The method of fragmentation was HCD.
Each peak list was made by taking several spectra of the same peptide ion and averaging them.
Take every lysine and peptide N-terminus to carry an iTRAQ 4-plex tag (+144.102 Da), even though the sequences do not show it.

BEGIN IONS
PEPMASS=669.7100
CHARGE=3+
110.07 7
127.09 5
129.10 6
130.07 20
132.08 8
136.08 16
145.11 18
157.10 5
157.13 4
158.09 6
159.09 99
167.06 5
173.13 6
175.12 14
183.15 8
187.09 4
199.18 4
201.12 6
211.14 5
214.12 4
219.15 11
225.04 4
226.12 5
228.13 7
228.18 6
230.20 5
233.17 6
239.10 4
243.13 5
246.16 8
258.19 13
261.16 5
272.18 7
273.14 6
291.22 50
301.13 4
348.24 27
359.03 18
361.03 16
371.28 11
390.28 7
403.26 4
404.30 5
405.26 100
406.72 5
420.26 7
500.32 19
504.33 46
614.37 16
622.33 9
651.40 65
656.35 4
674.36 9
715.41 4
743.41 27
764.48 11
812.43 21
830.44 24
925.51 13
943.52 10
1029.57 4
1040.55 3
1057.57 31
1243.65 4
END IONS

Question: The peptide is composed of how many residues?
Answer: Length: 15 residues.

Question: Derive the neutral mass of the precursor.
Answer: Using (m/z − 1.00728) × 3, the mass is 2006.108 Da.

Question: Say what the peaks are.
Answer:
ion	m/z
y(1) +K	291.22
y(2) +G	348.24
y(3) +G	405.26
y(4) +V	504.33
y(5) +F	651.40
y(6) +I	764.48
b(1) +L	258.19
b(2) +I	371.28
b(3) +E	500.32
b(4) +N	614.37
b(5) +E	743.41
b(6) +S	830.44
b(7) +L	943.52
b(8) +N	1057.57
b(9) +W	1243.65
b(6)-H2O	812.43
b(7)-H2O	925.51
b(8)-NH3	1040.55
a(1)	230.20
a(5)	715.41
a(8)	1029.57
int. VG-CO	129.10
int. VG	157.10
int. SL-CO	173.13
int. SL	201.12
int. VGG	214.12
int. LN	228.13
int. IF-CO	233.17
int. IE	243.13
int. IF	261.16
int. NW-CO	273.14
int. NW	301.13
imm. W	159.09
cleaved tag	145.11

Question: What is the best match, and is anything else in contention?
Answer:
1) LIENESLNWIFVGGK 99%

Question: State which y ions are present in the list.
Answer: y1, y2, y3, y4, y5 and y6.

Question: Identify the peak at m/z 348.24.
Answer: That's y(2) at m/z 348.24, in other words the last 2 residues (GK), charge 1+.